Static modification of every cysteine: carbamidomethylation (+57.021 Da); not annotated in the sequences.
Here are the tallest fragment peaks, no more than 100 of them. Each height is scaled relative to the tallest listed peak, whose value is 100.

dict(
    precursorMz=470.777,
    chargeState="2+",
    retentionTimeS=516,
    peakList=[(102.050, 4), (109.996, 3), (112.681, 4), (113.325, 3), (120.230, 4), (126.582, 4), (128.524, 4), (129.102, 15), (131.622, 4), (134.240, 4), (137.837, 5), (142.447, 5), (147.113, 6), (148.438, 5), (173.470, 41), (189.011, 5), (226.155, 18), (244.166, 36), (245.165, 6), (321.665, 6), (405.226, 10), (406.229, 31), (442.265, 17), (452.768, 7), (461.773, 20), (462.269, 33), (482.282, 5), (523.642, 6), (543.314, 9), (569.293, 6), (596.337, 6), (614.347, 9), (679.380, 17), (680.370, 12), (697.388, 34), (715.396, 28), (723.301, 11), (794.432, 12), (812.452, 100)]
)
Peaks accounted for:
147.113 → y1
244.166 → y2
442.265 → y4
543.314 → y5
614.347 → y6
715.396 → y7
812.452 → y8
226.155 → b2
596.337 → b6
697.388 → b7
129.102 → y1-H2O
679.380 → b7-H2O
461.773 → p-H2O++
462.269 → p-NH3++
569.293 → internal PTATPT
Possible identities:
- KPTATPTPK (confidence 99%)
PTMs: none; Elemental formula: C42H73N11O13; Monoisotopic mass: 939.5389 Da; Intensity explained: 64%; Bond coverage: 8 of 8; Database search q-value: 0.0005

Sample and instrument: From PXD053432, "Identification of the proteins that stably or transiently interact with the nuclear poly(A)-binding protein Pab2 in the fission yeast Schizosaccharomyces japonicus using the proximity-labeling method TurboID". Source species: Schizosaccharomyces japonicus. The study asks which proteins stably or transiently associate with the nuclear poly(A)-binding protein Pab2 in fission yeast Schizosaccharomyces japonicus, as part of work on Pab2's role in centromeric heterochromatin. Biotinylated proteins from a strain expressing Pab2-TurboID were compared with those from the untagged parental strain. Cells lysed in RIPA buffer; biotinylated proteins captured on streptavidin beads, trypsin-digested, desalted on SOLAµ plates; label-free nanoLC-MS/MS (Easy-nLC 1200, 60-min C18 gradient) on Orbitrap Fusion; MaxQuant search. Sample conditions: material: vegetative cells; genotype: parental strain (untagged); treatment: no bait (parental control); extract: streptavidin enrichment of biotinylated proteins. Proteins were cut into peptides with trypsin. Note that the data were acquired on Orbitrap Fusion with HCD fragmentation.